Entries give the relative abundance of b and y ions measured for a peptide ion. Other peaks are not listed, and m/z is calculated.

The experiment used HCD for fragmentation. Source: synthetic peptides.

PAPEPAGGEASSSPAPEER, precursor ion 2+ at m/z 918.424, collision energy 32
[169.10,0.303] b2
[175.12,0.076] y1
[266.15,0.056] b3
[304.16,0.118] y2
[395.19,0.322] b4
[433.20,0.015] y3
[530.26,0.179] y4
[563.28,0.035] b6
[601.29,0.027] y5
[620.30,0.021] b7
[698.35,0.266] y6
[721.33,1.000] y15 2+
[785.38,0.154] y7
[785.85,0.024] y16 2+
[806.37,0.019] b9
[834.38,0.502] y17 2+
[869.90,0.076] y18 2+
[872.41,0.127] y8
[959.44,0.211] y9
[1030.48,0.246] y10
[1138.50,0.035] b13
[1159.52,0.069] y11
[1216.54,0.131] y12
[1273.57,0.245] y13
[1344.60,0.111] y14
[1441.66,0.702] y15
[1570.70,0.035] y16
[1667.75,0.060] y17

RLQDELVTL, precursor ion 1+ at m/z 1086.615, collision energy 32
[270.19,0.027] b2
[398.25,0.056] b3
[513.28,1.000] b4
[642.32,0.233] b5
[755.40,0.071] b6
[854.47,0.107] b7
[955.52,0.107] b8

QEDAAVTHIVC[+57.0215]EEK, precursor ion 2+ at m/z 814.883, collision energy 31
[147.11,0.187] y1
[258.11,0.259] b2
[276.16,0.233] y2
[373.14,0.174] b3
[405.20,0.080] y3
[444.17,0.095] b4
[457.72,0.095] y7 2+
[508.25,0.108] y8 2+
[515.21,0.141] b5
[557.78,0.098] y9 2+
[565.23,0.517] y4
[593.30,0.074] y10 2+
[614.28,0.055] b6
[628.82,0.178] y11 2+
[664.30,0.583] y5
[686.33,0.132] y12 2+
[741.83,0.090] b13 2+
[750.85,0.098] y13 2+
[777.38,0.363] y6
[852.38,0.064] b8
[914.44,0.519] y7
[965.47,0.088] b9
[1015.49,1.000] y8
[1064.54,0.061] b10
[1114.56,0.510] y9
[1185.59,0.281] y10
[1256.63,0.175] y11
[1353.61,0.059] b12
[1371.66,0.310] y12
[1482.65,0.031] b13
[1500.70,0.027] y13

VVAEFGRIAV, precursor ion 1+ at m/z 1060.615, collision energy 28
[199.14,0.049] b2
[399.22,0.135] b4
[515.33,0.052] y5
[546.29,0.084] b5
[662.40,0.726] y6
[759.41,0.498] b7
[862.48,0.061] y8
[872.50,0.143] b8
[943.54,0.232] b9
[961.55,1.000] y9

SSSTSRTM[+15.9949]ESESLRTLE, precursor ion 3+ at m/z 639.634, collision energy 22
[148.06,0.705] y1
[175.07,0.275] b2
[261.14,0.126] y2
[362.19,0.039] y3
[427.69,0.034] b8 2+
[492.21,0.136] b9 2+
[518.29,0.114] y4
[535.72,0.115] b10 2+
[600.25,0.194] b11 2+
[606.28,0.049] b6
[631.38,0.135] y5
[718.41,0.337] y6
[734.36,0.098] y12 2+
[777.88,0.307] y13 2+
[828.40,0.269] y14 2+
[828.88,0.426] b15 2+
[847.45,0.090] y7
[871.91,1.000] y15 2+
[885.42,0.646] b16 2+
[915.43,0.061] y16 2+
[934.48,0.129] y8
[1063.53,0.057] y9

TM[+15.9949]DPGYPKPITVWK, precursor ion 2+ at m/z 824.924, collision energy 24
[147.11,0.084] y1
[249.09,0.065] b2
[333.19,0.166] y2
[364.12,0.165] b3
[533.31,0.024] y4
[643.37,1.000] y11 2+
[681.25,0.182] b6
[700.88,0.155] y12 2+
[968.59,0.302] y8
[1285.73,0.168] y11
[1316.66,0.091] b12

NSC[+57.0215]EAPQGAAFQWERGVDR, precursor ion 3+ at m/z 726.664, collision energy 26
[175.12,0.032] y1
[202.08,0.065] b2
[301.67,0.002] y5 2+
[362.11,0.068] b3
[446.24,0.002] y4
[459.23,0.003] y7 2+
[491.16,0.055] b4
[523.26,0.002] y8 2+
[562.19,0.060] b5
[596.80,0.011] y9 2+
[632.32,0.024] y10 2+
[667.83,0.011] y11 2+
[696.34,0.064] y12 2+
[760.37,0.031] y13 2+
[808.90,1.000] y14 2+
[844.42,0.388] y15 2+
[908.94,0.247] y16 2+
[988.96,0.205] y17 2+
[1032.47,0.009] y18 2+

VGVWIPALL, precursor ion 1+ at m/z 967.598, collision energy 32
[157.10,0.070] b2
[245.19,0.461] y2
[256.17,0.475] b3
[413.28,0.920] y4
[442.24,1.000] b4
[526.36,0.162] y5
[555.33,0.471] b5
[723.42,0.164] b7